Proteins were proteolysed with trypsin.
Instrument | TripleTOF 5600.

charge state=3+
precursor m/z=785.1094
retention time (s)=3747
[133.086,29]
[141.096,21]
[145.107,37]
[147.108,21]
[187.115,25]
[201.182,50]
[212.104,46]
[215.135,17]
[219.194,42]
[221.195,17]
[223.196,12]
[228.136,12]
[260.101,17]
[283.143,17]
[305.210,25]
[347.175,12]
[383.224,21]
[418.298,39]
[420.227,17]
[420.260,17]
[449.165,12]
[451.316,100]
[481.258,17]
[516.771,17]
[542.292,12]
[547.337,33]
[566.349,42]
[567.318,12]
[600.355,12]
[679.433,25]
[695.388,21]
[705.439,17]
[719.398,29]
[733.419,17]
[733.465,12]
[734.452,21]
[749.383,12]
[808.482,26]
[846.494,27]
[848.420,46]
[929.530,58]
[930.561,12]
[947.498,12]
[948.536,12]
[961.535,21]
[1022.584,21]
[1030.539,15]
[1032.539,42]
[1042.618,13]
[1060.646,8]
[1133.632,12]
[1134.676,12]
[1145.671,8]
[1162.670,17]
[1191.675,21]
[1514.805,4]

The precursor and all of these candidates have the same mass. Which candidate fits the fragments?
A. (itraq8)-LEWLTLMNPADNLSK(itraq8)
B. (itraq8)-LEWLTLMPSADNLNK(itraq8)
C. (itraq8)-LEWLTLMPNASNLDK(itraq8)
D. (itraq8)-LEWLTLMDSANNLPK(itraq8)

C. In terms of matched b and y ions, the counts are 7 for A, 7 for B, 9 for C and 7 for D.

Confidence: 0.99
Fragment assignments: 451.316 = y1, 566.349 = y2, 679.433 = y3, 418.298 = b1, 547.337 = b2, 733.419 = b3, 846.494 = b4, 1060.646 = b6, 1191.675 = b7, 929.530 = b5-H2O, 1042.618 = b6-H2O, 283.143 = PNA internal, 305.210 = cleaved tag